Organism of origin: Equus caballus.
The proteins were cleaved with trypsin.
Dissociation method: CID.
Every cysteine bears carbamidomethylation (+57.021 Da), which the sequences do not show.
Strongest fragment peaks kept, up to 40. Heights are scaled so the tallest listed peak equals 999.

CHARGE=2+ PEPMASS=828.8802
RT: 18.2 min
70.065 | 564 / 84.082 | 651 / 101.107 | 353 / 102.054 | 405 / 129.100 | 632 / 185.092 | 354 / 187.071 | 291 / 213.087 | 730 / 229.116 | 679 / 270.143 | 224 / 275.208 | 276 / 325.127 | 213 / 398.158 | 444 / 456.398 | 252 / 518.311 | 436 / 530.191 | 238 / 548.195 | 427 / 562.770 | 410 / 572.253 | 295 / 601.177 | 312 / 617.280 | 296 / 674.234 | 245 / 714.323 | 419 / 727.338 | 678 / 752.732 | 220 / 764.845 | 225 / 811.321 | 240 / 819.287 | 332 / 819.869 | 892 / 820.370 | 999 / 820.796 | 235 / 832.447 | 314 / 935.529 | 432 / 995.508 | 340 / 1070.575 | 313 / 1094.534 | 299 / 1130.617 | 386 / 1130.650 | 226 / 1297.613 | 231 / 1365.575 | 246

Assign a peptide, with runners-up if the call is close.
ETEGMNYWQGWKK (99%)

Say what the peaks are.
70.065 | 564 unknown / 84.082 | 651 imm(K-NH3) / 101.107 | 353 imm(K) / 102.054 | 405 a1 / 129.100 | 632 unknown / 185.092 | 354 unknown / 187.071 | 291 unknown / 213.087 | 730 b2-H2O / 229.116 | 679 unknown / 270.143 | 224 unknown / 275.208 | 276 y2 / 325.127 | 213 unknown / 398.158 | 444 unknown / 456.398 | 252 unknown / 518.311 | 436 y4 / 530.191 | 238 b5-H2O / 548.195 | 427 unknown / 562.770 | 410 unknown / 572.253 | 295 unknown / 601.177 | 312 unknown / 617.280 | 296 unknown / 674.234 | 245 unknown / 714.323 | 419 unknown / 727.338 | 678 unknown / 752.732 | 220 unknown / 764.845 | 225 unknown / 811.321 | 240 unknown / 819.287 | 332 unknown / 819.869 | 892 p-H2O²⁺ / 820.370 | 999 p-NH3²⁺ / 820.796 | 235 unknown / 832.447 | 314 y6 / 935.529 | 432 unknown / 995.508 | 340 y7 / 1070.575 | 313 unknown / 1094.534 | 299 unknown / 1130.617 | 386 unknown / 1130.650 | 226 unknown / 1297.613 | 231 y10 / 1365.575 | 246 unknown

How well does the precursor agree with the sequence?
The error is +3.4 ppm, given a calculated m/z of 828.8774.

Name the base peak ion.
That's p-NH3²⁺ at m/z 820.370, in other words the whole peptide after loss of ammonia.